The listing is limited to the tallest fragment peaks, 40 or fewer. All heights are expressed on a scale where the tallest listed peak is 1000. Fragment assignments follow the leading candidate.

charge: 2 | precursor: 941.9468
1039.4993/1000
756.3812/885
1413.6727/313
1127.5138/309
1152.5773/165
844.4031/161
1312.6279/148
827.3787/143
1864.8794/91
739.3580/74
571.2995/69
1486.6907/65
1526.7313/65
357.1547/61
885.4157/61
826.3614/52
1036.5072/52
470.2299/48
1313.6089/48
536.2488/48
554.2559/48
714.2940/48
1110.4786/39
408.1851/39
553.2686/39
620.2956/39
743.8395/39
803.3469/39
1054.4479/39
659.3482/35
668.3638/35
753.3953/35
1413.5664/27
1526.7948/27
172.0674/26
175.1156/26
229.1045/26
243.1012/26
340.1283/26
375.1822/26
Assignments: {"y1": 175.1156, "b4-NH3": 340.1283, "b4": 357.1547, "b5": 470.2299, "b6-H2O": 553.2686, "b6-NH3": 554.2559, "b7-NH3": 714.2940, "y6-NH3": 739.3580, "y6": 756.3812, "b8-NH3": 827.3787, "b8": 844.4031, "y7": 885.4157, "y9": 1039.4993, "b11-NH3": 1110.4786, "b11": 1127.5138, "y10": 1152.5773, "y11": 1312.6279, "y12": 1413.6727, "y13": 1526.7313}
Match: NGGQLTC(cam)LPGEPPC(cam)LNR
Conf.: confident
Formula: C77H127N25O26S2
Precursor error: -1.9 ppm
Intensity explained: 81%
Bond coverage: 8 of 16
Residues the ladder does not order: N1-Q4, P9-G10, P12-N16

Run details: In terms of species, the sample is from Arabidopsis thaliana. Peptides were produced with trypsin as the protease. Instrument for these spectra: TripleTOF 5600.